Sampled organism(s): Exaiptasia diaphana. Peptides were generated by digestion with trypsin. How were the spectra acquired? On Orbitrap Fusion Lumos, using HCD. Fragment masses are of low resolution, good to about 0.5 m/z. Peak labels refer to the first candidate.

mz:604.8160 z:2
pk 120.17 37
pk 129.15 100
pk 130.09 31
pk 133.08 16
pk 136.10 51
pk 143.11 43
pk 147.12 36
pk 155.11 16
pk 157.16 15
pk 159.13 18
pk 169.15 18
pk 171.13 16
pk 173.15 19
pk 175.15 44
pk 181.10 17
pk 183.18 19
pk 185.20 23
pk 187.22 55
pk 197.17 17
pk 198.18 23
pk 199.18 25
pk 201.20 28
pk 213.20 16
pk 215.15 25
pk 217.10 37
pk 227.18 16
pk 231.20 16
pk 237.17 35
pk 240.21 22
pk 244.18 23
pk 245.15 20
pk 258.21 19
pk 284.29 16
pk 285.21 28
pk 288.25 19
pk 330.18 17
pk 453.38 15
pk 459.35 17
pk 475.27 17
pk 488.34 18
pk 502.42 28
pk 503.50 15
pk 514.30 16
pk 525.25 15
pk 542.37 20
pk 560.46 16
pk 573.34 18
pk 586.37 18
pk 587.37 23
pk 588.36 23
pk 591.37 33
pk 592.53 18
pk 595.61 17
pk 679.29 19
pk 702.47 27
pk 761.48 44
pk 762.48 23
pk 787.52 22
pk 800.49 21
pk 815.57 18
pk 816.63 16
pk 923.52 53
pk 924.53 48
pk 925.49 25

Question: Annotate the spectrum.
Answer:
y1+ +R	175.15
y5+	591.37
y7+ +GI	761.48
y8+ +Y	924.53
b2+ +LG	171.13
b3+ +N	285.21
y1-H2O+	157.16
y5-H2O+	573.34
b5-NH3+	488.34
b8-NH3+	815.57
a2+	143.11
immonium Y	136.10
y7+ iso1	762.48
y8+ iso1	925.49

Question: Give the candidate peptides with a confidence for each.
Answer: LGNYGILTSDR, probability 99%

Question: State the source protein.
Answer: Uncharacterized protein (A0A913XZQ4), residues 401 to 411 (other genes whose proteins hold it: 2).

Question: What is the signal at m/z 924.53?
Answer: Assignment for m/z 924.53: y8+, i.e. the last 8 residues (YGILTSDR), charge 1+.

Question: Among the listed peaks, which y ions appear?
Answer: y1, y5, y7 and y8.

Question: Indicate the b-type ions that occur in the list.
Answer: b2 and b3.